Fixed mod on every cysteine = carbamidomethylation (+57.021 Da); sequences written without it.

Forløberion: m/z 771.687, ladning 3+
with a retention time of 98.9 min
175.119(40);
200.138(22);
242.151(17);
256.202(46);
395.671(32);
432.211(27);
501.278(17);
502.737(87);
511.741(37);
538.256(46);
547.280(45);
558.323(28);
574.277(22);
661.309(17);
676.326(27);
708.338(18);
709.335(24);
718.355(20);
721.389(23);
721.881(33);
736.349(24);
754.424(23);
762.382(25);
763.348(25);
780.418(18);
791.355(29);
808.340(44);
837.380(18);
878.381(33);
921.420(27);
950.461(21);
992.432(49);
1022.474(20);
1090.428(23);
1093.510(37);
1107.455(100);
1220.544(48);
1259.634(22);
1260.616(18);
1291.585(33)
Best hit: RAM(+15.99)AQSM(+15.99)LTALDNSDEGSVER
Certainty: secure
Modified residues: oxidation on M3 and oxidation on M7; Monoisotopic mass: 2312.0373 Da; Share of listed intensity explained: 65%; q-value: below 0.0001; Precursor neutral mass: 2312.039 Da; Residues the ladder does not order: R1-Q5, G17-E20
Labelled peaks:
175.119	y1
395.671	b7-H2O++
502.737	b9-H2O++
511.741	b9++
538.256	b10-H2O++
547.280	y5
574.277	b5
661.309	b6
676.326	y6
709.335	b13-H2O++
791.355	y7
808.340	b7
878.381	y8
921.420	b8
992.432	y9
1022.474	b9
1090.428	y10-NH3
1093.510	b10
1107.455	y10
1220.544	y11
1291.585	y12

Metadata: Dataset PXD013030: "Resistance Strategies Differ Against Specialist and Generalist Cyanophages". Sample conditions: organism: Synechococcus; treatment: cyanophage infection. Enzyme: trypsin. Fragmentation: HCD; instrument: Q Exactive.